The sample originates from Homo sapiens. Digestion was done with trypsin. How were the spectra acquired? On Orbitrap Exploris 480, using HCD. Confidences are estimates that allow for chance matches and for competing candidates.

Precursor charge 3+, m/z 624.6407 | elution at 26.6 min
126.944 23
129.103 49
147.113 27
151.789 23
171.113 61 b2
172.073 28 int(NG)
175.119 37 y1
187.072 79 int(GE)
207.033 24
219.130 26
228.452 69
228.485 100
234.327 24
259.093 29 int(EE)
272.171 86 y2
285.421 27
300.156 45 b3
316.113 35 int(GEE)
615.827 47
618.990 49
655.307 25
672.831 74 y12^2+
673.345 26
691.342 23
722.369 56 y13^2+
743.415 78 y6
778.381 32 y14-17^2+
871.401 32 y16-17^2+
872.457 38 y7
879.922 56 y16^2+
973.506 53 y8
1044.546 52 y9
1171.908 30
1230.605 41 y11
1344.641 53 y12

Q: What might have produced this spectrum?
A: LGEEVNGEATESQQKPR, probability 0.99

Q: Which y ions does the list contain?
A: y1, y2, y6, y7, y8, y9, y11, y12, y13 and y16.

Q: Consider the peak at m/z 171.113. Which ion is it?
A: m/z 171.113 represents b2, namely the first 2 residues (LG), charge 1+.

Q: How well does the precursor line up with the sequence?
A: Theoretical m/z = 624.6413, thus error = -1.0 ppm.

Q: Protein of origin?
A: Exonuclease 3'-5' domain-containing protein 2 (EXD2, Q9NVH0), residues 300 to 316.